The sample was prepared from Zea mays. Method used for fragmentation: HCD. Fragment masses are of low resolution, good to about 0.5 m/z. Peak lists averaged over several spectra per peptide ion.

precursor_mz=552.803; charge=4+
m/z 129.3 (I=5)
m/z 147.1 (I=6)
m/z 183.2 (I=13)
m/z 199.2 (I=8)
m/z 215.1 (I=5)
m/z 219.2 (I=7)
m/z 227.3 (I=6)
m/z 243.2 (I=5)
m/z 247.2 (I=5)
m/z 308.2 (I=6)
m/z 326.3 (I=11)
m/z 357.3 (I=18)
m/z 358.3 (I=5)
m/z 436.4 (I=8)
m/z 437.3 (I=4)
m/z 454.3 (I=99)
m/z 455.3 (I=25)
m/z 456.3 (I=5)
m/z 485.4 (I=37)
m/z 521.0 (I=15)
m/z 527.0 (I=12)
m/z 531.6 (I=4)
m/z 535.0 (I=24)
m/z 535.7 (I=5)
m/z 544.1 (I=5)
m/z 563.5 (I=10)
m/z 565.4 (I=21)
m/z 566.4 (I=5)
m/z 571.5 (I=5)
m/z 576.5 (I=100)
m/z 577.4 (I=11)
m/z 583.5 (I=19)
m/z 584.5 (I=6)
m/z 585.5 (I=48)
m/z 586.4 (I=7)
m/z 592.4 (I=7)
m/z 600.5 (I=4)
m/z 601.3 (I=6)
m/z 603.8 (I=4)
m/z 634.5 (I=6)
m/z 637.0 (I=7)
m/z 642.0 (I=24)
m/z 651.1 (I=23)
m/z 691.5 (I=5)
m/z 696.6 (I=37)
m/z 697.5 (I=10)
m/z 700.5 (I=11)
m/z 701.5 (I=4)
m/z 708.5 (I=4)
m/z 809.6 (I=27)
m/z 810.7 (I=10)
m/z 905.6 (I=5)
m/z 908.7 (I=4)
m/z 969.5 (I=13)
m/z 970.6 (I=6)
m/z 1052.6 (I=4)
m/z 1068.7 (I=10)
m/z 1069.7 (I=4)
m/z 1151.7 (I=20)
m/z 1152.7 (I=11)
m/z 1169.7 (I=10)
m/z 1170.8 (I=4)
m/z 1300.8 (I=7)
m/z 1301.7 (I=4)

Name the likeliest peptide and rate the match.
* VFLHHGYDVTMVLIEPPIK	99%

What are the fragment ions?
147.1: y1, 219.2: a2, 243.2: y2-NH3, 247.2: b2, 357.3: y3, 358.3: y3+i, 436.4: y4-H2O, 454.3: y4, 455.3: y4+i, 485.4: b8^2, 535.0: b9^2, 565.4: y5-H2O, 576.5: b10-H2O^2, 583.5: y5, 584.5: y5+i, 585.5: b10^2, 634.5: b5, 642.0: b11-H2O^2, 651.1: b11^2, 696.6: y6, 697.5: y6+i, 700.5: b12^2, 809.6: y7, 810.7: y7+i, 908.7: y8, 969.5: b8, 970.6: b8+i, 1068.7: b9, 1069.7: b9+i, 1151.7: b10-H2O, 1152.7: b10-H2O+i, 1169.7: b10, 1170.8: b10+i, 1300.8: b11, 1301.7: b11+i

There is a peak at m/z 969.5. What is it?
The ion at m/z 969.5 is b8, corresponding to the first 8 residues (VFLHHGYD), charge 1+.

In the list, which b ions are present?
b2, b5, b8, b9, b10, b11 and b12.

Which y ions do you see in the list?
y1, y3, y4, y5, y6, y7 and y8.

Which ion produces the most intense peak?
The peak at m/z 576.5 is the ion b10-H2O^2, which here means the first 10 residues (VFLHHGYDVT), charge 2+ after loss of water.